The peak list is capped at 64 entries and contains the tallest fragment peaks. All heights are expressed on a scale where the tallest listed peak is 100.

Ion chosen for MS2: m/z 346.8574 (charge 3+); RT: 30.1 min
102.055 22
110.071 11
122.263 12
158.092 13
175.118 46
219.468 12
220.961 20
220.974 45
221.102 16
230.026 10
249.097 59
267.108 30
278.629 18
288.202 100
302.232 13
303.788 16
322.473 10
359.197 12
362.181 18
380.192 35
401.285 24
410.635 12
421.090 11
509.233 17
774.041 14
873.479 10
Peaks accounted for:
175.12,y1
288.20,y2
401.29,y3
267.11,b2
380.19,b3
509.23,b4
158.09,y1-NH3
249.10,b2-H2O
362.18,b3-H2O
102.06,a1
110.07,imm. H
Peptide matches:
* EHIEELLR | confident
Precursor error: -0.2 ppm
Explained intensity: 62%
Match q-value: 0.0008
Protein's organism: Homo sapiens

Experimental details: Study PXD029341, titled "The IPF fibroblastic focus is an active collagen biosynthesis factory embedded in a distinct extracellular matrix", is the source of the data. Sample: Homo sapiens. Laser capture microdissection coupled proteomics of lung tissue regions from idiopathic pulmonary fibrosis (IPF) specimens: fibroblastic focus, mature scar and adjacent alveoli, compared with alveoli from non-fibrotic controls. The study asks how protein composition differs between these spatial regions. For digestion, trypsin was used. Tandem mass spectra were obtained on Q Exactive HF by means of HCD fragmentation.